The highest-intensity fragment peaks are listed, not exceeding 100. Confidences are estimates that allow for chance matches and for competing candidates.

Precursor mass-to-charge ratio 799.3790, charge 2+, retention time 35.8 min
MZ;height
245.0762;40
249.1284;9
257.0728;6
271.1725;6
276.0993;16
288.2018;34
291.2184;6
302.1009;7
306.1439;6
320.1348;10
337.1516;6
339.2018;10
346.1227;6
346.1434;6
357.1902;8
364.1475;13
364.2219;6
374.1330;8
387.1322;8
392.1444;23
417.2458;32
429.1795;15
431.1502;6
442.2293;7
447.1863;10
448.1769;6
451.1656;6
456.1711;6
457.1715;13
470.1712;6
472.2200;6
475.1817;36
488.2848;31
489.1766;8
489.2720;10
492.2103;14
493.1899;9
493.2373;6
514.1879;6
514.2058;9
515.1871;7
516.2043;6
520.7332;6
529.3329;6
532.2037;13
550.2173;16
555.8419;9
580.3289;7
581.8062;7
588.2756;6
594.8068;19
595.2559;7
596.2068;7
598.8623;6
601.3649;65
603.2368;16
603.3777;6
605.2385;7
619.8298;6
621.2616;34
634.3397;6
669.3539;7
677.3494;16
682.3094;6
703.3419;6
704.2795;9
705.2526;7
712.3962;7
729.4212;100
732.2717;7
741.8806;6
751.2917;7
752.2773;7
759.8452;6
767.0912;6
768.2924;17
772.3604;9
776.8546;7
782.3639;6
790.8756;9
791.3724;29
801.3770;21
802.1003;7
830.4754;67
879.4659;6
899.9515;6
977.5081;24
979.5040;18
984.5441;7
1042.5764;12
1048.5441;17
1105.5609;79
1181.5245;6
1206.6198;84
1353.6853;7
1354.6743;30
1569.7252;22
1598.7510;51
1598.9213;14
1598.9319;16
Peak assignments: b2 (245.0762), y2-NH3 (271.1725), internal GAM(+15.99) (276.0993), y2 (288.2018), internal FTG (306.1439), a3 (364.1475), b3-H2O (374.1330), b3 (392.1444), y3 (417.2458), internal QLAE (442.2293), b4-H2O (475.1817), y4 (488.2848), b4 (493.1899), b5-H2O (532.2037), b5 (550.2173), y11-H2O^2 (594.8068), y5 (601.3649), b6-H2O (603.2368), b6 (621.2616), y12^2 (677.3494), y6-NH3 (712.3962), y6 (729.4212), b7 (768.2924), p-NH3^2 (790.8756), y7 (830.4754), y8 (977.5081), y9-CH4SO (984.5441), y9 (1048.5441), y10 (1105.5609), b11 (1181.5245), y11 (1206.6198), y12 (1353.6853)
Suggested sequence: EDFTGAM(+15.99)TQLAELR
Estimated probability: 99%
Modifications: oxidation on M7 | Monoisotopic mass: 1596.7454 Da | Bond coverage: 11 of 13 | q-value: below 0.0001 | Source protein: Glycine--tRNA ligase beta subunit (glyS, A0A0H3C804) | Location: 636-649 | Precursor neutral mass: 1596.743 Da

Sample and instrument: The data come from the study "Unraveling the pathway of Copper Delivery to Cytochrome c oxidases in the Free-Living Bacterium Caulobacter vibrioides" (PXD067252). The sample comes from Caulobacter vibrioides NA1000. Recorded for this sample: strain: NA1000; material: whole cells. The proteins had been digested by trypsin. The instrument was timsTOF Pro.